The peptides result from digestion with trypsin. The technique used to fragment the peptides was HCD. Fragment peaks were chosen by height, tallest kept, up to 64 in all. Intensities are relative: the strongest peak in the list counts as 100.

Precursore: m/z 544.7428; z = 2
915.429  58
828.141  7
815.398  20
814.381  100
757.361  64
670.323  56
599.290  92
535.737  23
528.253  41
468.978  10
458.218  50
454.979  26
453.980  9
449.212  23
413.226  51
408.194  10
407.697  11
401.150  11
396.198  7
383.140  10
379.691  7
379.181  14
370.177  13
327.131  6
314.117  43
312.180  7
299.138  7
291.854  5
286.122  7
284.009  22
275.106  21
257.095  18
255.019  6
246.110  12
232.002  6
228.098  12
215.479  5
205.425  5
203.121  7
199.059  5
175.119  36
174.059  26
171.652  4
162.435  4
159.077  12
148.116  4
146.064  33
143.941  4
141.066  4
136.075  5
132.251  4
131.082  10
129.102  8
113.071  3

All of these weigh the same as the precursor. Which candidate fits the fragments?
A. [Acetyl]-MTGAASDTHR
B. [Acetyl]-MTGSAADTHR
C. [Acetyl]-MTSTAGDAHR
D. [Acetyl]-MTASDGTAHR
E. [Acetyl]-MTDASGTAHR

Option: B; peptide: [Acetyl]-MTGSAADTHR. Tally of matched b and y ions: 12 for A, 14 for B, 8 for C, 8 for D and 8 for E.

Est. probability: 99%
Marked peaks: y1 (175.119) | y2 (312.180) | y3 (413.226) | y4 (528.253) | y5 (599.290) | y6 (670.323) | y7 (757.361) | y7++ (379.181) | y8 (814.381) | y8++ (407.697) | y9 (915.429) | y9++ (458.218) | b1 (174.059) | b2 (275.106) | y3-NH3 (396.198) | y7-H2O++ (370.177) | y9-H2O++ (449.212) | b2-H2O (257.095) | b3-H2O (314.117) | b4-H2O (401.150) | a1 (146.064) | prec-H2O++ (535.737) | int(TG-CO) (131.082) | int(TG-H2O) (141.066) | int(TG) (159.077) | int(TGS-H2O) (228.098) | int(TGS) (246.110)